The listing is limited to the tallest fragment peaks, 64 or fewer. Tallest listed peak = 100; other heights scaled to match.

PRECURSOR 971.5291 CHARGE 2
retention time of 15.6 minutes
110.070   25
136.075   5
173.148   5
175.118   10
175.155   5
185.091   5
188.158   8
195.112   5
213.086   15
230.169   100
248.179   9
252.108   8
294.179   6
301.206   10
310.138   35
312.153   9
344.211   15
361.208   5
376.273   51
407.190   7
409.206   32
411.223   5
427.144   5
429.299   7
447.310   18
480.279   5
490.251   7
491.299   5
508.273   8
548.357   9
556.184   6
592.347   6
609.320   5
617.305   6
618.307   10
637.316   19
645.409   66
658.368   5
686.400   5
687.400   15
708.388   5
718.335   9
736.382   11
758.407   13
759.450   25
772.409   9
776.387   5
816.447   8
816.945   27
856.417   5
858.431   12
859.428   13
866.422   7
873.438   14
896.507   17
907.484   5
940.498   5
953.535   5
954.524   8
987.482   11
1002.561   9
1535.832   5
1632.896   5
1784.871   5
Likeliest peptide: (tmt)-NISNGGPAPEAITDK(tmt) - near certain
Modified residues: a TMT 6/10/11-plex tag on the N-terminus and a TMT 6/10/11-plex tag on K15 | Molecular formula: C78[13C]8H142N20[15N]2O28 | Error: -7.0 ppm | Intensity explained: 26% | Precursor neutral mass: 1941.044 Da | Specificity: one end was not made by the enzyme | Residues whose order the peaks leave open: I2-N4, P7-A8, P9-I12
Peaks accounted for:
- 230.169: cleaved tag
- 376.273: y1+
- 344.211: b1+
- 1002.561: y7+
- 772.409: b6+
- 429.299: a2+
- 592.347: y3+
- 940.498: b8+
- 658.368: b4+
- 491.299: y2+

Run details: Digested with trypsin. For these spectra the fragmentation method was HCD.